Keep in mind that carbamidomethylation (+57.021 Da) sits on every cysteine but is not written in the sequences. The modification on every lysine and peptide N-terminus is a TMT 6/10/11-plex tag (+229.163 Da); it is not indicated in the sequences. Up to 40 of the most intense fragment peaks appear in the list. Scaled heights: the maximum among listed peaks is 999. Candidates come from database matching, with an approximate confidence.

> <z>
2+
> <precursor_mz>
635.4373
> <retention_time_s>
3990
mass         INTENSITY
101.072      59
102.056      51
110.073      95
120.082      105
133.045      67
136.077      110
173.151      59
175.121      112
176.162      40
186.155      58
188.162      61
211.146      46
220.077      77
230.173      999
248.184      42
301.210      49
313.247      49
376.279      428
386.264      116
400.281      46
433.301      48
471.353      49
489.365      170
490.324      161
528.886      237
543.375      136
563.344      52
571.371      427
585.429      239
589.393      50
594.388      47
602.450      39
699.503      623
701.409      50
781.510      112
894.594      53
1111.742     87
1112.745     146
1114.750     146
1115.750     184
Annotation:
  376.28 y1
  489.37 y2
  602.45 y3
  699.50 y4
  571.37 b3
  781.51 b5
  894.59 b6
  471.35 y2-H2O
  585.43 y3-NH3
  543.38 a3
  102.06 E immonium
  230.17 tag ion
Plausible peptides: {"EVIPLIK": "outside chance", "EVILPIK": "outside chance"}
Neutral mass: 1268.860 Da

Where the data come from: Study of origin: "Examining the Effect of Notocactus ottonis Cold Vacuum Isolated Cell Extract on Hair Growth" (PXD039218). Sample details: organism: Mus musculus; material: skin; treatment: vehicle (propylene glycol, ethanol, water); time: 1 week; fraction: 4. enzyme=trypsin. Recorded with HCD fragmentation (instrument: Q Exactive).